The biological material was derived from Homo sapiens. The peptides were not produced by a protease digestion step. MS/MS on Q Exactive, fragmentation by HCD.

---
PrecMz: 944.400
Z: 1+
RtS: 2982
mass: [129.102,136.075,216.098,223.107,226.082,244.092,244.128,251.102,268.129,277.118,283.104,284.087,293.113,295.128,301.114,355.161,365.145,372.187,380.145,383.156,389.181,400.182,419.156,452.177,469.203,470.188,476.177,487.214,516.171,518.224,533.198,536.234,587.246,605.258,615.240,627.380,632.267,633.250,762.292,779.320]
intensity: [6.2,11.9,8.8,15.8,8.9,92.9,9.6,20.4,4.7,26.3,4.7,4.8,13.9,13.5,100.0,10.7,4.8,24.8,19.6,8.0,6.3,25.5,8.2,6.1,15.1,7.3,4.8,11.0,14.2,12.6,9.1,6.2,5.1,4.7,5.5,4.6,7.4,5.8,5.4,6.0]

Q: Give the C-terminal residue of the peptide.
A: Phenylalanine [F].

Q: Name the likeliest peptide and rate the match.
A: NEGVSYEF [confident]

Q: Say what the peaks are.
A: b3 at 301.114, b2 at 244.092, y2-H2O at 277.118, b4 at 400.182, a4 at 372.187, internal SY at 251.102, internal SYE at 380.145, internal SY-CO at 223.107, b5-H2O at 469.203, internal YE at 293.113, y2 at 295.128, Imm-Y at 136.075, b5 at 487.214, internal GVS at 244.128, a2 at 216.098, b4-NH3 at 383.156, b6-H2O at 632.267, b5-NH3 at 470.188, b7 at 779.320, b6-NH3 at 633.250, b7-NH3 at 762.292

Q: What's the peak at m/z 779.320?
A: m/z 779.320 is due to b7, that is, the first 7 residues (NEGVSYE), charge 1+.

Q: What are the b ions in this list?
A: b2, b3, b4, b5 and b7.

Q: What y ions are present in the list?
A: y2.

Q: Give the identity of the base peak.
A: The ion b3 accounts for m/z 301.114: the first 3 residues (NEG), charge 1+.